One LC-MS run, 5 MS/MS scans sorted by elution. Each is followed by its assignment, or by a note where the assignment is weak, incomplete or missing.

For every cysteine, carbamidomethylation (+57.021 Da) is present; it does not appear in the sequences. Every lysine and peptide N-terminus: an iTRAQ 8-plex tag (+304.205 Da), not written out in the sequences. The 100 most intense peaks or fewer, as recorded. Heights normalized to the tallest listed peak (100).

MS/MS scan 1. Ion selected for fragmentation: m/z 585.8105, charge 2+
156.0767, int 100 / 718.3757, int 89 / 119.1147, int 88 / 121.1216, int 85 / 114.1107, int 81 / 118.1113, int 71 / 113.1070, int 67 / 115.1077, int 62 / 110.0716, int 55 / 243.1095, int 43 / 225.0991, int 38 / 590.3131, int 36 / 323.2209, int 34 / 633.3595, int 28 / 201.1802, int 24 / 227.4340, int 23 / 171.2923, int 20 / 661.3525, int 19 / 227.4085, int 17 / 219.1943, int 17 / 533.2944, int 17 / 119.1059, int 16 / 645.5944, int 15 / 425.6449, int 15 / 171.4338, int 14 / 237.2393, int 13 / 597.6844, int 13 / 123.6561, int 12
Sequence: not identified
Measured neutral mass: 1169.606 Da

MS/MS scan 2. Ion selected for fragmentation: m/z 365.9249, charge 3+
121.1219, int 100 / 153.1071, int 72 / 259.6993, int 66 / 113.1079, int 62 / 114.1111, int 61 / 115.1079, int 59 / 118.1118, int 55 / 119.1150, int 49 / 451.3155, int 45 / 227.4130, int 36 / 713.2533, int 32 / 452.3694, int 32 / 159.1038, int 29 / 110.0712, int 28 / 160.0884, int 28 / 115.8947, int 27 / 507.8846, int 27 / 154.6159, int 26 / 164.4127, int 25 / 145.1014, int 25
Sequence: unidentified
Measured neutral mass: 1094.753 Da

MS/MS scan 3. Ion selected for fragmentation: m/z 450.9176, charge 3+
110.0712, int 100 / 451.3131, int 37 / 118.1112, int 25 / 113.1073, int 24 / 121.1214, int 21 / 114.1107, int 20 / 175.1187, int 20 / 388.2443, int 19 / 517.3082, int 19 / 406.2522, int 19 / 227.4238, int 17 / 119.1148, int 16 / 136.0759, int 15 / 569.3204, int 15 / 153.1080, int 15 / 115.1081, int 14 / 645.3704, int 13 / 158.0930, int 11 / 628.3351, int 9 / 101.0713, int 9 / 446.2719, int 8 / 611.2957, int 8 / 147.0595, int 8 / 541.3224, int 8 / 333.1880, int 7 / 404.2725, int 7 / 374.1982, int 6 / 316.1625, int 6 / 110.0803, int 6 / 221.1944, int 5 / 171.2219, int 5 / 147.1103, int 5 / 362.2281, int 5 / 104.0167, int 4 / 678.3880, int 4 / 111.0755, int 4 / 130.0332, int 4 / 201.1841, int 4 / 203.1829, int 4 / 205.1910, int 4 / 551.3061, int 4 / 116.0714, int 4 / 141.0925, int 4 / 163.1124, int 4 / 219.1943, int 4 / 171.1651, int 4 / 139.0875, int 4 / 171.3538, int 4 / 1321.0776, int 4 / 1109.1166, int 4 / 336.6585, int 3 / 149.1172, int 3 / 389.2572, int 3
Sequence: TYHQALSAR 98%
Error: -3.6 ppm; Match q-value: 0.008; Measured neutral mass: 1349.731 Da; Order taken from the database: T1-Y2, S7-A8
Peak labels: immonium Q at 101.07, immonium H at 110.07, immonium H M+1 at 111.08, reporter at 113.11, reporter at 114.11, reporter at 115.11, reporter at 118.11, reporter at 119.11, reporter at 121.12, immonium Y at 136.08, y1-17 at 158.09, y1 at 175.12, y3-17 at 316.16, y3 at 333.19, y4 at 446.27, y5 at 517.31, a2 at 541.32, b2 at 569.32, y6-17 at 628.34, y6 at 645.37, a3 at 678.39

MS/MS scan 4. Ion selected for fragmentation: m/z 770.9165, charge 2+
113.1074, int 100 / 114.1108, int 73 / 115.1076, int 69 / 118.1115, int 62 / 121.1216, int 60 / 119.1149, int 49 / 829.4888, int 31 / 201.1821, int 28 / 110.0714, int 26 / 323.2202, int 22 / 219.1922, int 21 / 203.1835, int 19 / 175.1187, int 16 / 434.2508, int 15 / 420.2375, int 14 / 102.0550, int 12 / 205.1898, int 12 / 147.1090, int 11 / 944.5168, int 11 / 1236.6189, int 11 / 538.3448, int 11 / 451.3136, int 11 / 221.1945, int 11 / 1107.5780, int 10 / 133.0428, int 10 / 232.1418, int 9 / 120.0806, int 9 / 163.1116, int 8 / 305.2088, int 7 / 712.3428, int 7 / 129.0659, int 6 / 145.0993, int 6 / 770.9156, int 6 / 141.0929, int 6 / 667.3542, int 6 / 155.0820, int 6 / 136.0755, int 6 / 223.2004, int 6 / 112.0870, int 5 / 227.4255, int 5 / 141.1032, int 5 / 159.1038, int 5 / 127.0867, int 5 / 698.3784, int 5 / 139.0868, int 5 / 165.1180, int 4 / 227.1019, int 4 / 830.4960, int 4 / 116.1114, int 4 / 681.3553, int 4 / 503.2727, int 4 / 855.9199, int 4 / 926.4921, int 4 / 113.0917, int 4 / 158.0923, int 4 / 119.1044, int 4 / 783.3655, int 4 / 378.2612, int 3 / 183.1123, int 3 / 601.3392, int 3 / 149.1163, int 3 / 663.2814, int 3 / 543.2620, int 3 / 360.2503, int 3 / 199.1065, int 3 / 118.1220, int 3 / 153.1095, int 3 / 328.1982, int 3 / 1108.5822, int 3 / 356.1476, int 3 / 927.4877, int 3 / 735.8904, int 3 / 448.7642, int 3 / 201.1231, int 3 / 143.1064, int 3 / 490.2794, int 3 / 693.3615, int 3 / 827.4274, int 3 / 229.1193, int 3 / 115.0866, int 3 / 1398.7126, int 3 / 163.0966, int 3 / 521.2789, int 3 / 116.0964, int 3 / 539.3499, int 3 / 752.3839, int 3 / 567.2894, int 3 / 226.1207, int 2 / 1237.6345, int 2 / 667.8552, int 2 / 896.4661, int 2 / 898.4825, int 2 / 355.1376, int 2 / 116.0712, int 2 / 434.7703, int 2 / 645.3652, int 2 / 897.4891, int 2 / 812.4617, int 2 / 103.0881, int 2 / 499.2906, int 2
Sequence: unidentified
Measured neutral mass: 1539.818 Da

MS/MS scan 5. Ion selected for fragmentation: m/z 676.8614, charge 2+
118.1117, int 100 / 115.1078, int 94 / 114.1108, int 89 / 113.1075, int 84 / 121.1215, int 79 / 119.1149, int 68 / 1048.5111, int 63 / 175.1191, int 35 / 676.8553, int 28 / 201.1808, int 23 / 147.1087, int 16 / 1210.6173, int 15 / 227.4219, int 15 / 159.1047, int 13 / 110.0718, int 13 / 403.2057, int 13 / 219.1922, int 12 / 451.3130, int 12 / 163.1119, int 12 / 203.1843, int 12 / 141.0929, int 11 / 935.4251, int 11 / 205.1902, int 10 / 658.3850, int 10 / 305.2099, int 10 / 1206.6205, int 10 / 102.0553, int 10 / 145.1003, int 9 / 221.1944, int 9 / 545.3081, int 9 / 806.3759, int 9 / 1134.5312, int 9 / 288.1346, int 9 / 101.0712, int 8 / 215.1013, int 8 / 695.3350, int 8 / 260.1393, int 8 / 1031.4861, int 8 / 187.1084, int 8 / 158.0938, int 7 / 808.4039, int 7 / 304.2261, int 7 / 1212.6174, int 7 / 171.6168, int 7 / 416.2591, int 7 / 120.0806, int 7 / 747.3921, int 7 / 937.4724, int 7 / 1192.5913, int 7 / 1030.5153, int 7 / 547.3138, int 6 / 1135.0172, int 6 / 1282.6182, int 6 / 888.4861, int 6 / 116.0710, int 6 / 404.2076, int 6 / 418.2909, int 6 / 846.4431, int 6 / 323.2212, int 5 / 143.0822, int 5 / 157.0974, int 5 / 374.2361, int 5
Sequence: CTELEQLR 70%
Measured neutral mass: 1351.708 Da
Peak labels: immonium Q at 101.07, immonium E at 102.06, reporter at 113.11, reporter at 114.11, reporter at 115.11, reporter at 118.11, reporter at 119.11, reporter at 121.12, y1-17 at 158.09, y1 at 175.12, y3 at 416.26, y4 at 545.31, y5 at 658.39, b3 at 695.34, b4 at 808.40, y7 at 888.49, b5 at 937.47, b6-17 at 1048.51

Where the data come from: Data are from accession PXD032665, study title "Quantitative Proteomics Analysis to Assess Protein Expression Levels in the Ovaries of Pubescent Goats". The sample was prepared from Capra hircus. Sample details: strain: Anhui white goat; material: ovary; itraq mix: prepubertal and pubertal ovaries. Protein cleavage by trypsin. Tandem mass spectra were obtained on Q Exactive HF.